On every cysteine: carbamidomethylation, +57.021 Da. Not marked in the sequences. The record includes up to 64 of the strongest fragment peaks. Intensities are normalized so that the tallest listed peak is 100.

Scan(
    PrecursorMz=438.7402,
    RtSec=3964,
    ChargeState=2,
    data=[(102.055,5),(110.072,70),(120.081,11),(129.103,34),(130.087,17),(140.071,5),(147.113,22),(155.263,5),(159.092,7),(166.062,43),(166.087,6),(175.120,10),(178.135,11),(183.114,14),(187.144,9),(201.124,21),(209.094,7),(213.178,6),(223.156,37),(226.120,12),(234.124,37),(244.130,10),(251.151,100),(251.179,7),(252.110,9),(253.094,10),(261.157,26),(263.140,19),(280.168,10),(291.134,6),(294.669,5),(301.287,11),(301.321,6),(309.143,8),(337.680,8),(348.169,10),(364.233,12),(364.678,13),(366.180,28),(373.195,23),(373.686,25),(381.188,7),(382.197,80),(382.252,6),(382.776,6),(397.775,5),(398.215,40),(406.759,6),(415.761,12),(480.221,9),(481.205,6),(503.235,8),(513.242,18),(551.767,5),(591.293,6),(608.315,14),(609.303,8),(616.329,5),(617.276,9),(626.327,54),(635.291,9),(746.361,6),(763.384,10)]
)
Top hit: LHLDHNK (confidence 99%)
PTMs: none | Molecular formula: C38H61N13O11 | Monoisotopic mass: 875.4613 Da | Error: +5.1 ppm | Share of listed intensity explained: 64% | Bonds covered: 6 of 6 | Neutral mass: 875.466 Da
What each peak is:
| m/z | ion |
|---|---|
| 110.07 | immonium H |
| 129.10 | y1-H2O |
| 130.09 | y1-NH3 |
| 147.11 | y1 |
| 223.16 | a2 |
| 244.13 | y2-NH3 |
| 251.15 | b2 |
| 252.11 | int HN |
| 253.09 | int DH |
| 261.16 | y2 |
| 364.23 | b3 |
| 366.18 | int HLD |
| 373.20 | y6-H2O++ |
| 373.69 | y6-NH3++ |
| 381.19 | y3-NH3 |
| 382.20 | y6++ |
| 398.22 | y3 |
| 480.22 | int LDHN |
| 503.24 | int HLDH |
| 513.24 | y4 |
| 608.32 | y5-H2O |
| 609.30 | y5-NH3 |
| 616.33 | b5 |
| 626.33 | y5 |
| 746.36 | y6-NH3 |
| 763.38 | y6 |

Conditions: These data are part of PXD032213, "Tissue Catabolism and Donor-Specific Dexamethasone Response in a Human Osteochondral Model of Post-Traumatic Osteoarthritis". The sample comes from Homo sapiens. Recorded for this sample: material: articular cartilage; clinical group: normal (Collins grade 0-1); treatment: no treatment; time: 21 days culture; medium: low-glucose phenol red-free DMEM. The protein sample was treated with trypsin for digestion. The peptide ions were fragmented by HCD; the mass spectrometer was Q Exactive HF-X.